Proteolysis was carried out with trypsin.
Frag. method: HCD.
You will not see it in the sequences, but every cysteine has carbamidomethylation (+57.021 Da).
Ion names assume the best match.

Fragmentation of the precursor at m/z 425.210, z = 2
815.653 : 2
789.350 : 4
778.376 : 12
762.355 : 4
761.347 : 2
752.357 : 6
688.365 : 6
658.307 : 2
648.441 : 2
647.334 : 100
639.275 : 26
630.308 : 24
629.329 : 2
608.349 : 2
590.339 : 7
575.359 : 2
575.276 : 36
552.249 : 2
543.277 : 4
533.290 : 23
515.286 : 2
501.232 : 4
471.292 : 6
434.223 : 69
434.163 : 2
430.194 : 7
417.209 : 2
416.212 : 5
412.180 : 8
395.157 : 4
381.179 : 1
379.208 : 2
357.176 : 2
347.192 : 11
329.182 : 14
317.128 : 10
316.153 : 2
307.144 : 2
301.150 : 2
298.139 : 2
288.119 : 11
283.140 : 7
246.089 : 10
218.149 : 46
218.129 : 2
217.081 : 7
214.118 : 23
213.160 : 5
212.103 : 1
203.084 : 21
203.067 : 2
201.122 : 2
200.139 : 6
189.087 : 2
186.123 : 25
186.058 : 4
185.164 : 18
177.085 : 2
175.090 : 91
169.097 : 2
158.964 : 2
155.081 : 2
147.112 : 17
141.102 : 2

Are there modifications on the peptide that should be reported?
No, nothing to report.

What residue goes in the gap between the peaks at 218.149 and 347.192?
The gap amounts to 129.043; the matching residue is glutamate (E) at residue mass 129.043.

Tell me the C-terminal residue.
Lysine (K)

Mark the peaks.
147.11 [y1+ +K], 218.15 [y2+ +A], 347.19 [y3+ +E], 434.22 [y4+ +S], 533.29 [y5+ +V], 647.33 [y6+ +N], 778.38 [y7+ +M], 203.08 [b2+ +AM], 317.13 [b3+ +N], 200.14 [y2-H2O+], 201.12 [y2-NH3+], 329.18 [y3-H2O+], 416.21 [y4-H2O+], 515.29 [y5-H2O+], 629.33 [y6-H2O+], 630.31 [y6-NH3+], 761.35 [y7-NH3+], 381.18 [y7-NH3++], 175.09 [a2+], 186.12 [internal-NV-CO], 189.09 [internal-SE-CO], 214.12 [internal-NV], 217.08 [internal-SE], 246.09 [internal-MN], 283.14 [internal-NVS-H2O], 288.12 [internal-SEA], 301.15 [internal-NVS], 430.19 [internal-NVSE]

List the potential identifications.
AMNVSEAK
Confidence in the match: 0.99

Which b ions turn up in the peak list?
b2 and b3.